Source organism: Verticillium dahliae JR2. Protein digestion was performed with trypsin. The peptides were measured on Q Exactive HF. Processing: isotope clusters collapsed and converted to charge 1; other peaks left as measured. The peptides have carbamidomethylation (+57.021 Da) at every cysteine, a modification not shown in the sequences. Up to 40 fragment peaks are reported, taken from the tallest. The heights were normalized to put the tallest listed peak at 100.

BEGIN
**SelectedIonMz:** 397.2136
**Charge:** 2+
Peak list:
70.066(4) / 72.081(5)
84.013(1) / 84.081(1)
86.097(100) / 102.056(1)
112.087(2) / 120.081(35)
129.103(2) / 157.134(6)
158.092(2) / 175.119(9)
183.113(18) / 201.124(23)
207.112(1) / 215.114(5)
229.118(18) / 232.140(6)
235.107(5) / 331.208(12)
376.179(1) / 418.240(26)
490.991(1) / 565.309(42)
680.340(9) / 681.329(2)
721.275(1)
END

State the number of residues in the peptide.
7 amino acid residues.

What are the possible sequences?
1. LDFSVGR (near certain)

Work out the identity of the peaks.
72.081	Imm-V
86.097	Imm-L/I
112.087	Imm-R-NH3
120.081	Imm-F
158.092	y_1-NH3
175.119	y_1
201.124	a_2
207.112	internal FS-CO
215.114	y_2-NH3
229.118	b_2
232.140	y_2
235.107	internal FS
331.208	y_3
418.240	y_4
565.309	y_5
680.340	y_6

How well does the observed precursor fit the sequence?
theoretical_mz=397.2138; error=-0.4 ppm.